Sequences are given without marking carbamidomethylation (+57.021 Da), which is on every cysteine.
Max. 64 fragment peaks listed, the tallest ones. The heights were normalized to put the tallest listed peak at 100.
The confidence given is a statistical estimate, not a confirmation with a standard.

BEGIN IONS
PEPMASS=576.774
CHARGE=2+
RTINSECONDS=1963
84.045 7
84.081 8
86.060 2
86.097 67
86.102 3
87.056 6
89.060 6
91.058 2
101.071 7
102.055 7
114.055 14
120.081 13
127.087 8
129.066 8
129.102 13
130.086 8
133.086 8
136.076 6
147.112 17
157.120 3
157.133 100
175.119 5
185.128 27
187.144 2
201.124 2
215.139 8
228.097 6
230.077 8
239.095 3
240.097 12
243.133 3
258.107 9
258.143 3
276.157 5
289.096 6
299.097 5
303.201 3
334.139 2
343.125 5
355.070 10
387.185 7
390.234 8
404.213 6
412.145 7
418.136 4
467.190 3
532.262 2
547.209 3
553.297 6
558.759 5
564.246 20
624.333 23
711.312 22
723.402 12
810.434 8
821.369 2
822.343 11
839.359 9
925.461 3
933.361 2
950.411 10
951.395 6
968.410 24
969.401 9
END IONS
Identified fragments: y1+ = 147.112, y2+ = 276.157, y3+ = 404.213, y4+ = 564.246, y5+ = 711.312, y7+ = 968.410, b2+ = 185.128, y1-H2O+ = 129.102, y1-NH3+ = 130.086, y2-H2O+ = 258.143, y3-NH3+ = 387.185, y6-NH3+ = 822.343, y7-H2O+ = 950.411, y7-NH3+ = 951.395, a2+ = 157.133, int IE-CO = 215.139, int EQ-H2O = 240.097, int IE = 243.133, int EQ = 258.107, int CQ = 289.096, int CQE = 418.136, immonium E-H2O = 84.045, immonium K-NH3 = 84.081, immonium L/I = 86.097, immonium Q = 101.071, immonium E = 102.055, immonium F = 120.081
Candidate: AIEQFCQEK - 99%
Modifications: only the fixed ones
Calculated mass: 1151.5281 Da
Intensity explained: 66%
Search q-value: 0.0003
Precursor neutral mass: 1151.533 Da
Order not fixed by the main ion series: A1-I2, E3-Q4

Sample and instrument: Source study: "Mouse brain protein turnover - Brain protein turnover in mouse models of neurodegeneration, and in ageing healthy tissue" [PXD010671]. The biological source of the sample is Mus musculus. The study combines metabolic labelling of live mice with heavy lysine (K6) and proteomic profiling to measure protein turnover and abundance in brain and spinal cord. Mouse models of neurodegeneration (TgCRND8, App NL-F knockin, SOD1-G93A) at presymptomatic and symptomatic ages are compared with age-matched wild-type mice, and ageing wild-type mice are also compared. Conditions of this sample: medium: heavy lysine (13C6-lysine) diet. The peptides come from proteins digested with trypsin. MS/MS on Q Exactive, fragmentation by HCD.